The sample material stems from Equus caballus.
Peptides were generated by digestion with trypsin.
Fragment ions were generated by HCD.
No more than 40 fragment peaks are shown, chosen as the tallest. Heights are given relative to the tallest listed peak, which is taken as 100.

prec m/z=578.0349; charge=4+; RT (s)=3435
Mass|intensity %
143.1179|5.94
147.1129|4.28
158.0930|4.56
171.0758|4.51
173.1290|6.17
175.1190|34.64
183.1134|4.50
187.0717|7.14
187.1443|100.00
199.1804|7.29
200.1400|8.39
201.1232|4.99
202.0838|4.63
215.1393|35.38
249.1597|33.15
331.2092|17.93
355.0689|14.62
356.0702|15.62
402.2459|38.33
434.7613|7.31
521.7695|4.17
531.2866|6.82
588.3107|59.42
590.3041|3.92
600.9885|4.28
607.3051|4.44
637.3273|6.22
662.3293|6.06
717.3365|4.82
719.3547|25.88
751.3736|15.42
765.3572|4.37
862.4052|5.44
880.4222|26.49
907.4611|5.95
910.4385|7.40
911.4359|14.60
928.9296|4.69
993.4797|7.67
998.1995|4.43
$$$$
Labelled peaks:
175.1190 → y1 +R
331.2092 → y3 +GV
402.2459 → y4 +A
531.2866 → y5 +E
588.3107 → y6 +G
719.3547 → y7 +M
200.1400 → b2 +AK
158.0930 → y1-NH3
183.1134 → b2-NH3
Suggested sequence: AKQDFKELTVSNNDMGEAGVR
Confidence: 0.90
Modified residues: none
Error: -0.5 ppm
Matched intensity: 34%
Bonds covered: 7 of 20
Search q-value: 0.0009
From protein: Ribonuclease inhibitor (RNH1, A0A3Q2GW51)
Organism: Equus caballus
Precursor neutral mass: 2308.110 Da